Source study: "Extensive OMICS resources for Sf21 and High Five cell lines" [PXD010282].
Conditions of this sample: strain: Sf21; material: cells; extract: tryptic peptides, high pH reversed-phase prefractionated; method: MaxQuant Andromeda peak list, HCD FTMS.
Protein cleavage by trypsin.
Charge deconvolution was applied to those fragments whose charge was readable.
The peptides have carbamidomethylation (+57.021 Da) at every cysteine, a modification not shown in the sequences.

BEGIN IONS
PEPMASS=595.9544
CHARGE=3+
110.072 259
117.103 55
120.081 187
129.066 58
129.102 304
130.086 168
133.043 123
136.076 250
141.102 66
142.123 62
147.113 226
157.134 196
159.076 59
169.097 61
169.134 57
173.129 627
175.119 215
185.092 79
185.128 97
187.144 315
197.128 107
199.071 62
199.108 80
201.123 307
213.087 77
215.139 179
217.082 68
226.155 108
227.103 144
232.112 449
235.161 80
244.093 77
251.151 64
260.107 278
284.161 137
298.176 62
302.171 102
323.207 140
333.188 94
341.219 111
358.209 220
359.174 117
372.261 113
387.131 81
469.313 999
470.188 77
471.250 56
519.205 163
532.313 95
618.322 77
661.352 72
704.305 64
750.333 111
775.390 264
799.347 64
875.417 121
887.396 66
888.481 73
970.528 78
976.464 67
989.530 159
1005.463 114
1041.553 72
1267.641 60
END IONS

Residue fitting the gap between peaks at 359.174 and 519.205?
Subtraction gives 160.031, which matches the residue mass of cysteine (C) with carbamidomethylation (160.031).

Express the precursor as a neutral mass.
1784.841 Da, where the mass equals 3 times (m/z − 1.00728).

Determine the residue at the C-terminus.
Lysine, symbol K.

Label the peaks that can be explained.
147.113 y1 +K
372.261 y3 +PK
469.313 y4 +P
235.161 y4++
970.528 y9
1041.553 y10 +A
1267.641 y12 +PE
260.107 b2 +CV
359.174 b3 +V
519.205 b4 +C
129.102 y1-H2O
130.086 y1-NH3
284.161 y5-NH3++
133.043 a1
232.112 a2
244.093 int AGD
323.207 int PPK
387.131 int CPE
470.188 int PEAGD

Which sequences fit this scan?
CVVCPEAGDLTDPPKK
Estimated probability: 0.99

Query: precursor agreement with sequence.
Calculation gives m/z 595.9552, hence an error of -1.3 ppm.

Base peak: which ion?
mz=469.313; ion=y4; description=the last 4 residues (PPKK), charge 1+